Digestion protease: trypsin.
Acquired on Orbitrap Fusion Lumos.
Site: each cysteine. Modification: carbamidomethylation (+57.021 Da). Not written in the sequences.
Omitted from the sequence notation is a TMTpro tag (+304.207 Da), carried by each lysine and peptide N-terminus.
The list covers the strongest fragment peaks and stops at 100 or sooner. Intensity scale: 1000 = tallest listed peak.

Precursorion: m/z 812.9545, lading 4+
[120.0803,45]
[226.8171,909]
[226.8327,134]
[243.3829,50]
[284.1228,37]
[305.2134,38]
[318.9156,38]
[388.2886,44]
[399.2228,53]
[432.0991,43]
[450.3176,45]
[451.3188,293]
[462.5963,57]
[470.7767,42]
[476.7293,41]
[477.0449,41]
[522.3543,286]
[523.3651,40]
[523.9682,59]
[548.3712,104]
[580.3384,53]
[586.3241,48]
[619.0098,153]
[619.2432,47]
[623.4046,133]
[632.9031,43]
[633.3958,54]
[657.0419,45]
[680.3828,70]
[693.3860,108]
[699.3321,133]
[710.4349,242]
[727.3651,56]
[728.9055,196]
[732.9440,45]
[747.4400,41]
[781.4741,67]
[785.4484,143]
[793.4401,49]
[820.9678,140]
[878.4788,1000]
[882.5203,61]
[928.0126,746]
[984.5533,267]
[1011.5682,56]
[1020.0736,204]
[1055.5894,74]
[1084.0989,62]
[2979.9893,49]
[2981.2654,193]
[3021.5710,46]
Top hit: SLVVADRNPEAIADVIAAGAETASTAK
Certainty: near certain, 99%
Not ruled out: none
Mods: only the fixed ones; Chemical formula: C128[13C]14H240N34[15N]4O47; Error: -0.6 ppm; Bonds covered: 18 of 26; Specificity: one end was not made by the enzyme
Peaks accounted for: y_1 +K 451.3188, y_2 +A 522.3543, y_3 +T 623.4046, y_4 +S 710.4349, y_5 +A 781.4741, y_6 +T 882.5203, y_7 +E 1011.5682, b_8(2+) 580.3384, b_10(2+) +PE 693.3860, b_11(2+) +A 728.9055, b_12(2+) +I 785.4484, b_13(2+) +A 820.9678, b_14(2+) +D 878.4788, b_15(2+) +V 928.0126, b_16(2+) +I 984.5533, b_17(2+) +A 1020.0736, b_18(2+) +A 1055.5894, b_19(2+) +G 1084.0989, internal IADV 399.2228, whole tag 305.2134